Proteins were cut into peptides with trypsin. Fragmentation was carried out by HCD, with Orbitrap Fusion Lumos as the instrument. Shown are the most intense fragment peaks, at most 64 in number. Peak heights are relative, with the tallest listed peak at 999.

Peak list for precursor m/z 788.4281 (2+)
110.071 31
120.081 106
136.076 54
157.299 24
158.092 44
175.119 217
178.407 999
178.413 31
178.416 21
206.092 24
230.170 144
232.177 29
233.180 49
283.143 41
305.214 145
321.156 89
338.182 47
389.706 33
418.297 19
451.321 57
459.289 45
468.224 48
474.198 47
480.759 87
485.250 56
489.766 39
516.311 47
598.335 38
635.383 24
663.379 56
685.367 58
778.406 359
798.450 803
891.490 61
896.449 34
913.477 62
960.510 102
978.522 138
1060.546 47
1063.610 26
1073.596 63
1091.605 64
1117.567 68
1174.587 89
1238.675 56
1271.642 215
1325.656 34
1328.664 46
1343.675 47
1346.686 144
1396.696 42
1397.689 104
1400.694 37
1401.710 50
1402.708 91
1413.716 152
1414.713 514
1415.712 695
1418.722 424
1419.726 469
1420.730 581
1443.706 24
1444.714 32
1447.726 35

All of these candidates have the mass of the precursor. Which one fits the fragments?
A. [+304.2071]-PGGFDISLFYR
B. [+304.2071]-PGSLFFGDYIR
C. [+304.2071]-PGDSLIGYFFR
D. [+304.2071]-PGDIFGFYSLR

A, peptide [+304.2071]-PGGFDISLFYR. Totals of matched b and y ions: 18 for A, 5 for B, 5 for C and 7 for D.

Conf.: 0.99
Labelled peaks: 798.450: y6; 778.406: b5; 175.119: y1; 305.214: cleaved tag; 978.522: b7; 120.081: imm. F; 960.510: b7-H2O; 1174.587: y10; 321.156: y2-NH3; 1117.567: y9; 1091.605: b8; 1073.596: b8-H2O; 913.477: y7; 891.490: b6; 685.367: y5; 663.379: b4; 485.250: y3; 1238.675: b9; 136.076: imm. Y; 468.224: y3-NH3; 1060.546: y8; 338.182: y2; 516.311: b3; 459.289: b2; 158.092: y1-NH3; 598.335: y4; 896.449: y7-NH3; 1063.610: a8; 635.383: a4